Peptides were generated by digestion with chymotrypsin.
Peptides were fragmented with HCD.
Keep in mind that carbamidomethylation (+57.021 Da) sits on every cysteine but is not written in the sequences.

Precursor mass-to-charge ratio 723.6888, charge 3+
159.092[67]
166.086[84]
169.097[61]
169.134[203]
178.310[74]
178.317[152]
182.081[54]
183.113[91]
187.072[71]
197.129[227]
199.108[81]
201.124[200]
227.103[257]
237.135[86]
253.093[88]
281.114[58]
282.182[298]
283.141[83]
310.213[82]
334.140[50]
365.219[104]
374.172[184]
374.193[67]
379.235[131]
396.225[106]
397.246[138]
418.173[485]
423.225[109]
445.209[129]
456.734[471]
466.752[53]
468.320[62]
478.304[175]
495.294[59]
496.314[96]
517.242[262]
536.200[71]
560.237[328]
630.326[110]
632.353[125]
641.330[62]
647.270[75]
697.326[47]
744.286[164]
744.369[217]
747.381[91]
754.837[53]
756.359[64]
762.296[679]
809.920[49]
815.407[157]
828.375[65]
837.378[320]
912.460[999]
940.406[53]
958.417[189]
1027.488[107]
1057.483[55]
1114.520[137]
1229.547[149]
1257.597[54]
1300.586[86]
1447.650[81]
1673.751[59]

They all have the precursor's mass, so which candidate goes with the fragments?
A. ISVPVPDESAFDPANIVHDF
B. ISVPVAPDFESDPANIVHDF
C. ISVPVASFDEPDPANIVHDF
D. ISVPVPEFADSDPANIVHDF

Choose D, ISVPVPEFADSDPANIVHDF. Tally of matched b and y ions: 16 for A, 17 for B, 16 for C and 20 for D.

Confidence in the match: 99%
What each peak is: y1 (166.086); int. PA (169.097); int. VP-28 (169.134); b2-18 (183.113); int. AD (187.072); int. VP (197.129); int. PE-28 (199.108); b2 (201.124); int. PE (227.103); int. VH (237.135); int. HD (253.093); y2 (281.114); b3-18 (282.182); int. PAN (283.141); int. FAD (334.140); int. PEF (374.172); b4-18 (379.235); int. PANI (396.225); b4 (397.246); y3 (418.173); int. PVPE (423.225); int. PEFA (445.209); y8^2+ (456.734); a5 (468.320); b5-18 (478.304); int. PANIV (495.294); b5 (496.314); y4 (517.242); int. PEFAD (560.237); y5 (630.326); int. PANIVH (632.353); int. PVPEFA (641.330); int. PEFADS (647.270); y6 (744.369); y7 (815.407); y15-18^2+ (828.375); y15^2+ (837.378); y8 (912.460); y9 (1027.488); y10 (1114.520); y11 (1229.547); b12 (1257.597); y12 (1300.586); y13 (1447.650); y15 (1673.751)